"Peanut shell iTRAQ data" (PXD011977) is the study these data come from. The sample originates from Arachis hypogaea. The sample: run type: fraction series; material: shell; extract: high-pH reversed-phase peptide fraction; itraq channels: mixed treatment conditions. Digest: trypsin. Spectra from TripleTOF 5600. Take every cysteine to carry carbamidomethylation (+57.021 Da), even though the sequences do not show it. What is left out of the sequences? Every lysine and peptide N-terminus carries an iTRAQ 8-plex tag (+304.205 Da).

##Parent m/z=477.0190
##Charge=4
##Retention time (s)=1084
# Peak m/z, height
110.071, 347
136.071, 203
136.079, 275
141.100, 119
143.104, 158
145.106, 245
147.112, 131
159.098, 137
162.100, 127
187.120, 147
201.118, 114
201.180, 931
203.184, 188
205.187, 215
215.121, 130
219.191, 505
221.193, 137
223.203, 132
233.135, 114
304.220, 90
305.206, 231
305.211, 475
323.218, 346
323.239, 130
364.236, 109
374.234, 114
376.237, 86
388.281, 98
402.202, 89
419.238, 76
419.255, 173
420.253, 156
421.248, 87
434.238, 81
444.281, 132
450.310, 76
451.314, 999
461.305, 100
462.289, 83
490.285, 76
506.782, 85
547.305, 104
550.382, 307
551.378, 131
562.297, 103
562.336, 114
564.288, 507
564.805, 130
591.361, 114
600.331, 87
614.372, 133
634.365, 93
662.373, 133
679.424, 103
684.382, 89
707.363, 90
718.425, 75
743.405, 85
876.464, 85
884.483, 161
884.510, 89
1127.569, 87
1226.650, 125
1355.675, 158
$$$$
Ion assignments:
451.314  y1 +K
550.382  y2 +V
679.424  y3 +E
461.305  b1 +R
884.483  b4 +FFE
1127.569  b6 +QD
564.288  b6^2
1226.650  b7 +V
1355.675  b8 +E
434.238  b4-NH3^2
305.211  tag ion
551.378  y2+i
ID: RFFEQDVEVK
Est. probability: 0.99
Modified residues: only the fixed ones | Cleavages seen: 6 of 9 | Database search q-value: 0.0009 | Residues the ladder does not order: F2-E4, Q5-D6